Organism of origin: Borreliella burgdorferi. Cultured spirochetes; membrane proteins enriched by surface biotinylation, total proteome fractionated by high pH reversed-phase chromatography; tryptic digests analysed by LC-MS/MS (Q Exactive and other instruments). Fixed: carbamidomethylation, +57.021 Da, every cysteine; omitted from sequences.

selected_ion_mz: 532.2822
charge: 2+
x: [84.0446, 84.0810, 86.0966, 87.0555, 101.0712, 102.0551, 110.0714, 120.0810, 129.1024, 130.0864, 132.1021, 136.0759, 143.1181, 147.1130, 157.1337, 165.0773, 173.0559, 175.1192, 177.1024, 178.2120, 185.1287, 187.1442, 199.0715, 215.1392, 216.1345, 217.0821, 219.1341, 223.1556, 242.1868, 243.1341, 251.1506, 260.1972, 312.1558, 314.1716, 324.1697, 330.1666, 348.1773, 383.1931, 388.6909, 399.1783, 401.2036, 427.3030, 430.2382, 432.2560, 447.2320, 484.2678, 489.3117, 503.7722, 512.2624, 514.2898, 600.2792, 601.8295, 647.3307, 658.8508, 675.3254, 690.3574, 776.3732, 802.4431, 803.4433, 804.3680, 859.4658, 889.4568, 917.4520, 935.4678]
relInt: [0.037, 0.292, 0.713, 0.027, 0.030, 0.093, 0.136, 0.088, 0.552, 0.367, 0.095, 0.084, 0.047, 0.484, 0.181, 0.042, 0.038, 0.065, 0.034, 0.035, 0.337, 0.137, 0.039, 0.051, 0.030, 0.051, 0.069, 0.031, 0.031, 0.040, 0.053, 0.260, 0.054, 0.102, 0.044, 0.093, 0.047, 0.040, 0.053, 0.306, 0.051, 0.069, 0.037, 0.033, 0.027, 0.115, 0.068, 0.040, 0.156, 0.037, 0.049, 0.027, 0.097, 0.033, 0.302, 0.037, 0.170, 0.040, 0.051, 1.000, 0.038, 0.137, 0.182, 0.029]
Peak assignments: 84.0446 -> imm. E-H2O, 84.0810 -> imm. K-NH3, 86.0966 -> imm. L/I, 102.0551 -> imm. E, 129.1024 -> y(1)-H2O, 130.0864 -> y(1)-NH3, 147.1130 -> y(1), 199.0715 -> TN(+0.98)-H2O internal, 215.1392 -> EI-CO internal, 217.0821 -> TN(+0.98) internal, 242.1868 -> y(2)-H2O, 243.1341 -> EI internal, 260.1972 -> y(2), 312.1558 -> SEI-H2O internal, 330.1666 -> SEI internal, 647.3307 -> a(6), 675.3254 -> b(6), 776.3732 -> a(7), 804.3680 -> b(7), 889.4568 -> a(8), 917.4520 -> b(8), 935.4678 -> y(8)
Putative IDs: {"KTN(+0.98)KN(+0.98)SEIK": "high, 95%"}
Modifications: deamidation on N3 and deamidation on N5; Chemical formula: C44H78N12O18; Calculated mass: 1062.5557 Da; Error: -5.5 ppm; Matched intensity: 62%; Residues the ladder does not order: T2-S6